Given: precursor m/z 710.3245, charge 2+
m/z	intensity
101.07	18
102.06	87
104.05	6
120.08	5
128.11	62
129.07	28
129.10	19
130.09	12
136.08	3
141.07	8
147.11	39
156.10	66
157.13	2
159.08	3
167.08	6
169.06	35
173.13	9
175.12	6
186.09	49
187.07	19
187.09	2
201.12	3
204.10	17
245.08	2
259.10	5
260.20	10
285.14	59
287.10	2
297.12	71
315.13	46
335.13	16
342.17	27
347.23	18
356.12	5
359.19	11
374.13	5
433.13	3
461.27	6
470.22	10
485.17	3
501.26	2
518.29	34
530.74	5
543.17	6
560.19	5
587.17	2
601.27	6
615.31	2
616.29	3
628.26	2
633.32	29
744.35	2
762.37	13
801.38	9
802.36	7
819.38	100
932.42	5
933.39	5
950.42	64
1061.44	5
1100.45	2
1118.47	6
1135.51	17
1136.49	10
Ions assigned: y1 +K at 147.11; y2 +I at 260.20; y3 +S at 347.23; y4 +N at 461.27; y5 +G at 518.29; y6 +D at 633.32; y7 +E at 762.37; y8 +G at 819.38; y9 +M at 950.42; y11 +GQ at 1135.51; b1 +(+42.01)-L at 156.10; b2 +E at 285.14; b3 +G at 342.17; b4 +Q at 470.22; b5 +M at 601.27; y1-H2O at 129.10; y1-NH3 at 130.09; y5-NH3 at 501.26; y6-H2O at 615.31; y6-NH3 at 616.29; y7-H2O at 744.35; y8-H2O at 801.38; y8-NH3 at 802.36; y9-H2O at 932.42; y9-NH3 at 933.39; y10-H2O 2+ at 530.74; y11-NH3 at 1118.47; a1 at 128.11; internal EG-CO at 159.08; internal EG-H2O at 169.06; internal SI-CO at 173.13; internal GQ at 186.09; internal EG at 187.07; internal SI at 201.12; internal ED at 245.08; internal GNS at 259.10; internal DGN at 287.10; internal EGQ-H2O at 297.12; internal EGQ at 315.13; internal DGNS at 374.13; internal MGED at 433.13; Imm-Q at 101.07; Imm-E at 102.06; Imm-M at 104.05; internal GQ iso1 at 187.09
Possible identities:
* (+42.01)-LEGQMGEDGNSIK 99%
PTMs: acetylation on the N-terminus | Theoretical neutral mass: 1418.6348 Da | Precursor error: -0.2 ppm | Backbone bonds with an ion: 12 of 12 | Precursor neutral mass: 1418.634 Da | Stretches of unproven order: none

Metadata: Species sampled: Homo sapiens. Post-mortem brain tissue from a person with dementia was separated by ultracentrifugation into soluble and aggregated (amyloidal plaque) protein fractions to profile their proteomes and protein deamidation. Tryptic peptides of each preparation were fractionated by ERLIC and each fraction analysed by LC-MS/MS. Conditions of this sample: run type: fraction series; material: post-mortem brain tissue; clinical group: dementia; fraction: ERLIC fraction 16. The proteins had been digested by trypsin. Fragmentation method: HCD.